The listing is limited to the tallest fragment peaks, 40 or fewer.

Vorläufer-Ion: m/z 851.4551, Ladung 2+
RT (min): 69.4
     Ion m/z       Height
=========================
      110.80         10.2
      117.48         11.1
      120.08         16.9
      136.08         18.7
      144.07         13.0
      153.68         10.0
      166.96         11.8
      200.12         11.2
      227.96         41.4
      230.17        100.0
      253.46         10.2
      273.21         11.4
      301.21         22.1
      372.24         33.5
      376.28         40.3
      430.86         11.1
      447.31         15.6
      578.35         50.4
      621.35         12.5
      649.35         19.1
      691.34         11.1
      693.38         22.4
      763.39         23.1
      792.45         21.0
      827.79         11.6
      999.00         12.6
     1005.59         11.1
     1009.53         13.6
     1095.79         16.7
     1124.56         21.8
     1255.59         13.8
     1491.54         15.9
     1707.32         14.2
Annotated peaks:
120.08  imm(F)
136.08  imm(Y)
230.17  cleaved tag
273.21  a1
301.21  b1
372.24  b2
376.28  y1
447.31  y2
578.35  y3
621.35  a4
649.35  b4
693.38  y4
763.39  b5
792.45  y5
1009.53  b7
1124.56  b8
1255.59  b9
Matches: {"(+229.16)-AAYNNFVDMAK(+229.16)": "confident"}
Mods: a TMT 6/10/11-plex tag on the N-terminus and a TMT 6/10/11-plex tag on K11
Share of listed intensity explained: 67%
Backbone bonds with an ion: 9 of 10
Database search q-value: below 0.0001
From protein: Ankyrin repeat domain-containing protein 49 (Ankrd49, Q9V3Y0)
Residues whose order the peaks leave open: Y3-N4

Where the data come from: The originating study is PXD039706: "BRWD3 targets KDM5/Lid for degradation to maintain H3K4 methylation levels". The sample originates from Drosophila melanogaster. Enzyme: trypsin. For these measurements the instrument was Orbitrap Fusion and fragmentation was done by HCD.